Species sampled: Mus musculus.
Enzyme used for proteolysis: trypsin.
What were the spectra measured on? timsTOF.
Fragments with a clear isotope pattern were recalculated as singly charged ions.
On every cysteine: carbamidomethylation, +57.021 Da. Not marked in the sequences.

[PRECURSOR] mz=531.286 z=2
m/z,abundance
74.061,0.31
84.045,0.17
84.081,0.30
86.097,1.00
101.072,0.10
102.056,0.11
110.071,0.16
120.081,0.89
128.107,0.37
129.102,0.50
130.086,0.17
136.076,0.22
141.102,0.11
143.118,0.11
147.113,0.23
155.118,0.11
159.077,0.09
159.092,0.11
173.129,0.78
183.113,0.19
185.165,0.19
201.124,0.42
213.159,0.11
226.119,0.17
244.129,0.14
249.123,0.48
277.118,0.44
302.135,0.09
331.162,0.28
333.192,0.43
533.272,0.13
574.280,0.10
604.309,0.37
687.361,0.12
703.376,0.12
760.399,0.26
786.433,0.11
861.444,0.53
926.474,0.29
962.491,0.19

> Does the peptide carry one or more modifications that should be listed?
No, there is none to report.

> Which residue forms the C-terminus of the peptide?
Lysine (K)

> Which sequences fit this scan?
  VTTGVAAEWK, 0.99

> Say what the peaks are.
[(147.113, "y(1)"), (333.192, "y(2)"), (533.272, "y(4)"), (604.309, "y(5)"), (703.376, "y(6)"), (760.399, "y(7)"), (861.444, "y(8)"), (962.491, "y(9)"), (201.124, "b(2)"), (129.102, "y(1)-H2O"), (130.086, "y(1)-NH3"), (183.113, "b(2)-H2O"), (173.129, "a(2)"), (74.061, "imm T"), (84.045, "imm E-H2O"), (84.081, "imm K-NH3"), (102.056, "imm E"), (159.092, "imm W")]

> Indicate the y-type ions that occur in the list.
y1, y2, y4, y5, y6, y7, y8 and y9.